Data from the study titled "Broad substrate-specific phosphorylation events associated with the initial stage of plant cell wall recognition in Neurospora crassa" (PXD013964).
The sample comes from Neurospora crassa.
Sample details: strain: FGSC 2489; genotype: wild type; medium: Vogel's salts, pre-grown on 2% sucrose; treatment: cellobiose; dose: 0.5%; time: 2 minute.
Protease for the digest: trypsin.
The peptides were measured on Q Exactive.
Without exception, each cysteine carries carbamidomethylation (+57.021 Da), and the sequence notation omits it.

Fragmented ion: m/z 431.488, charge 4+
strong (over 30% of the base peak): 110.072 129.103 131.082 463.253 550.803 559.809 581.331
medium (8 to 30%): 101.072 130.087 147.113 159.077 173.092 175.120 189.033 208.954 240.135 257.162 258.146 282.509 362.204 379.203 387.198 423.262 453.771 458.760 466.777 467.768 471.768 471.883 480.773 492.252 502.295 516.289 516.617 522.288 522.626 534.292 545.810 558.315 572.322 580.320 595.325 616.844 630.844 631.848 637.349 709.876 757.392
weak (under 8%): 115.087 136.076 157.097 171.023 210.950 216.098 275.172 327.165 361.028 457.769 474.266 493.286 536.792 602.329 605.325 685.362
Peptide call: SAPARPRPTPSAATSQK, near certain, 99%
Modified residues: none | Chemical formula: C72H123N25O24 | Theoretical neutral mass: 1721.9173 Da | Cleavages seen: 11 of 16 | Taxon: Neurospora crassa | Order taken from the database: S1-A2, P3-A4, R5-P6, R7-T9
Fragment assignments: 131.082: a2; 129.103: y1-H2O; 550.803: b11-H2O^2+; 559.809: b11^2+; 463.253: y4; 159.077: b2; 362.204: y3; 595.325: b12^2+; 467.768: b9^2+; 516.289: b10^2+; 147.113: y1; 130.087: y1-NH3; 258.146: y2-NH3; 534.292: y5; 101.072: imm. Q; 257.162: y2-H2O; 458.760: b9-H2O^2+; 580.320: b6; 522.626: y15^3+ 13C; 240.135: int APA; 173.092: y3-NH3^2+; 522.288: y15^3+; 630.844: b13^2+; 275.172: y2; 327.165: b4; 216.098: int SQ; 605.325: y6